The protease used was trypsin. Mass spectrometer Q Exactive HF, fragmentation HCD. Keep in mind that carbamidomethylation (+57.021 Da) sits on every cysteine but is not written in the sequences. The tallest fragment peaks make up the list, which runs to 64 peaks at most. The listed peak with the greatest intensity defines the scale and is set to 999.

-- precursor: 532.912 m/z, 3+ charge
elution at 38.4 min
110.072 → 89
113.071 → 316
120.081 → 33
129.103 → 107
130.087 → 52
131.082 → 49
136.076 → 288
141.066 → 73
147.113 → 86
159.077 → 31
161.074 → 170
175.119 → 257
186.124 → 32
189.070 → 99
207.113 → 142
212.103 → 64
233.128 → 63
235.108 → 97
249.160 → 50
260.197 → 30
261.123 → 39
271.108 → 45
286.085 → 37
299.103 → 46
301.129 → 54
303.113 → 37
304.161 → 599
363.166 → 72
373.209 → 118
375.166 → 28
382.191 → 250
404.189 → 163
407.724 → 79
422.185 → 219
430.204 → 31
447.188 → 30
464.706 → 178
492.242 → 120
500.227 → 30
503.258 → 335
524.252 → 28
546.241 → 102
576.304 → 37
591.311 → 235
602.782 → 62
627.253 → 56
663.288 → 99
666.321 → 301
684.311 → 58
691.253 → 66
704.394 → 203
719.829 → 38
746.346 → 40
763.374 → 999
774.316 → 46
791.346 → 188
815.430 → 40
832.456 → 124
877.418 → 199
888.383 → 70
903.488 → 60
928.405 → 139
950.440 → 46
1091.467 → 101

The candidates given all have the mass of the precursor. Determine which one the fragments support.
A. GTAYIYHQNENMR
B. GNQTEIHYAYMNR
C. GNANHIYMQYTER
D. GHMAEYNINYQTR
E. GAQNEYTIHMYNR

A, that is, GTAYIYHQNENMR.

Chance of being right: 99%
Peak identities:
136.076 → Y immonium
175.119 → y_1
791.346 → y_6
464.706 → y_7^2
928.405 → y_7
546.241 → y_8^2
1091.467 → y_8
663.288 → y_5
110.072 → H immonium
141.066 → b_2-18
212.103 → b_3-18
602.782 → y_9^2
684.311 → y_10^2
131.082 → a_2
774.316 → y_6-17
719.829 → y_11^2
159.077 → b_2
375.166 → b_4-18
Probably co-isolated: GMNPYVNDR [z=2] - b_2 189.070, b_3 303.113, y_3 404.189, y_4 503.258, y_5 666.321, y_6 763.374, y_7 877.418